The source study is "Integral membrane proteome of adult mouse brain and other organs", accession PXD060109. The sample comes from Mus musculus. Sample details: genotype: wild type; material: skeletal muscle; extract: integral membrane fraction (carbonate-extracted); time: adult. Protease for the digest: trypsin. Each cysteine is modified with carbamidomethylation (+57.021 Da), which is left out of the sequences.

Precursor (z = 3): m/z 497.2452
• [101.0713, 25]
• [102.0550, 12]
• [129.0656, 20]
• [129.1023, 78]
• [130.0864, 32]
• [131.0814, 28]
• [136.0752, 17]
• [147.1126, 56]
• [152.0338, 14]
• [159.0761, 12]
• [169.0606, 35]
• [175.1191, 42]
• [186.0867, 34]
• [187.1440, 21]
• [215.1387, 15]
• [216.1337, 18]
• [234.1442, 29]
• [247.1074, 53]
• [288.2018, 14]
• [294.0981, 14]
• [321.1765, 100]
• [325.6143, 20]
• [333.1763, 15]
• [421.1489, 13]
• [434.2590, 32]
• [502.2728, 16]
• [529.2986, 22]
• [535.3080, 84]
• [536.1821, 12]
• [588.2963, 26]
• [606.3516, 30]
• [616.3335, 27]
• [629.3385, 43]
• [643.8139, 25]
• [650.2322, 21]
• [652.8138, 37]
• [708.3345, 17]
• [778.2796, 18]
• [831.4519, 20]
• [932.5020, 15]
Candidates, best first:
1. GQEGDATSKSPVGEK (0.90)
PTMs: none; Theoretical neutral mass: 1488.7056 Da; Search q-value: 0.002; Protein match: Periaxin (Prx, O55103); Protein positions: 1322-1336; Taxon: Mus musculus; Measured neutral mass: 1488.714 Da; Residues whose order the peaks leave open: G1-Q2, G4-D5, S8-K9, P11-V12, G13-E14
Identified fragments: y1 +K 147.1126, y3 +GE 333.1763, y5 +PV 529.2986, y6 +S 616.3335, y8 +SK 831.4519, y9 +T 932.5020, y10²⁺ +A 502.2728, y12²⁺ +GD 588.2963, y13²⁺ +E 652.8138, b2 +GQ 186.0867, y1-H2O 129.1023, y1-NH3 130.0864, y13-H2O²⁺ 643.8139, y14-NH3²⁺ 708.3345, b2-NH3 169.0606, Imm-Q 101.0713, Imm-E 102.0550